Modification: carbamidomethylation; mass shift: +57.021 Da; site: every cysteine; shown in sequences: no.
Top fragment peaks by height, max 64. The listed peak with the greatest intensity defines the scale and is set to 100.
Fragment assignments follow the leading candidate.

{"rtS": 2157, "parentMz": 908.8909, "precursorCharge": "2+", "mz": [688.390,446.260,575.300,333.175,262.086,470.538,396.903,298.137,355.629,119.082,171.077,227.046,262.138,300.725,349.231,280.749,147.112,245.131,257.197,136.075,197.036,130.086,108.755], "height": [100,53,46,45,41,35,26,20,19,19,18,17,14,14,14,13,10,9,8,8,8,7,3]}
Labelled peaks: y1 +K at 147.112 | y2 +D at 262.138 | y3 +A at 333.175 | y4 +L at 446.260 | y5 +E at 575.300 | y6 +I at 688.390 | b2 +TC at 262.086 | y1-NH3 at 130.086 | imm(Y) at 136.075
Interpretation: TCTNAEECYIELADK
Estimated confidence: very high, 99%
Could also be: -
Formula: C74H117N19O30S2
Theoretical neutral mass: 1815.7655 Da
Intensity explained: 59%
Bond coverage: 7 of 14
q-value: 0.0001
Protein match: UDP-arabinopyranose mutase (EZY11, A2PZC2)
Location: 295-309
Protein's organism: Chlamydomonas reinhardtii
Observed mass: 1815.767 Da
Order not shown by the fragments: T1-C2, T3-Y9

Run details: Sampled organism(s): Chlamydomonas reinhardtii. Conditions of this sample: material: cells, membrane-enriched pellet; treatment: UV-B; time: 16 h; medium: High Salt Medium. The proteins were cleaved with trypsin. Acquisition instrument: Q Exactive HF.